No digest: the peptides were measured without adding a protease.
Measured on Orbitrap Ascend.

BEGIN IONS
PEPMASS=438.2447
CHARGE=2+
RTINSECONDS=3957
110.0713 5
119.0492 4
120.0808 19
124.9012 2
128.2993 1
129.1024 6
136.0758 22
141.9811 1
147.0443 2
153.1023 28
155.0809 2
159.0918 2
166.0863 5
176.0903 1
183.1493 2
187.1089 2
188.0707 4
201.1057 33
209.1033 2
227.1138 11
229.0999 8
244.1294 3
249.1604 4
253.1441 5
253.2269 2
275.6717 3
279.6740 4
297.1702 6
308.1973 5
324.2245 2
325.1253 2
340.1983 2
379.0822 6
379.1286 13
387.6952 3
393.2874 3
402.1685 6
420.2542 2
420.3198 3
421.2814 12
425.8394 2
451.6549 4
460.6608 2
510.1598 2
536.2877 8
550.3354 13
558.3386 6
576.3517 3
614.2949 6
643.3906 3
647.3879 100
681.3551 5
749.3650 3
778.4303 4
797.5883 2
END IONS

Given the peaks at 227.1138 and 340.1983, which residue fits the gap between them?
The residue matching the gap of 113.0845 is leucine or isoleucine (L/I), residue mass 113.0841.

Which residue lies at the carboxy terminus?
A (alanine).

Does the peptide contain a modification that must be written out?
Negative.

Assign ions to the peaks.
110.07 is Imm-H, 201.11 is a2, 209.10 is y2-H2O, 227.11 is y2, 229.10 is b2, 275.67 is y5++, 308.20 is int PPI, 340.20 is y3, 421.28 is int PPII, 536.29 is b5, 550.34 is y5, 558.34 is int PPIIH, 647.39 is y6, 778.43 is y7

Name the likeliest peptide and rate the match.
PMPPIIHA, probability 99%

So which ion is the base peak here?
The ion at m/z 647.3879 is y6, corresponding to the last 6 residues (PPIIHA), charge 1+.

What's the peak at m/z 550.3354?
The ion at m/z 550.3354 is y5, corresponding to the last 5 residues (PIIHA), charge 1+.

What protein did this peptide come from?
Splicing factor 3A subunit 1 (SF3A1, Q15459), residues 616 to 623.